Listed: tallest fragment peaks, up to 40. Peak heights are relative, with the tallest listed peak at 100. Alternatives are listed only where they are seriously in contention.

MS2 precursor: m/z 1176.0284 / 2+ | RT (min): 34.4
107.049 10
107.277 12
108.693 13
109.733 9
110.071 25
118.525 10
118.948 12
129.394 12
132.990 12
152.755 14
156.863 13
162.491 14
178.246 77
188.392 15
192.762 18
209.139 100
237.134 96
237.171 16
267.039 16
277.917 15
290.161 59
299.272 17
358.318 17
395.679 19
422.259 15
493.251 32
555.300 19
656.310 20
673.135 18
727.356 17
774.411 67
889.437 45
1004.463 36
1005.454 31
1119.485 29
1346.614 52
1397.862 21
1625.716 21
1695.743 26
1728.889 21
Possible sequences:
  HVAGQYAYDNLDDDGEAQTLR 0.90
Mods: none
Bond coverage: 9 of 20
Peak assignments: y7 (774.411), y8 +D (889.437), y9 +D (1004.463), y12 +NLD (1346.614), y15 +AYD (1695.743), b2 +HV (237.134), b5 +AGQ (493.251), b6 +Y (656.310), b7 +A (727.356), b10 +YDN (1119.485), b3-H2O (290.161), a2 (209.139), immonium H (110.071)

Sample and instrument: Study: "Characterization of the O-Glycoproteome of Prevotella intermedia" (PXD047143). The biological source of the sample is Prevotella intermedia ATCC 25611 = DSM 20706. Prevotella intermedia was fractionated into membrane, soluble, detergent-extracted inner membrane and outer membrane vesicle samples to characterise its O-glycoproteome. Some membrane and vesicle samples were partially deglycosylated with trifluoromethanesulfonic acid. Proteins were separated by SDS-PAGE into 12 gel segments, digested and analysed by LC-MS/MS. Recorded for this sample: strain: ATCC 25611. The peptides result from digestion with trypsin. Which instrument? Orbitrap Fusion Lumos.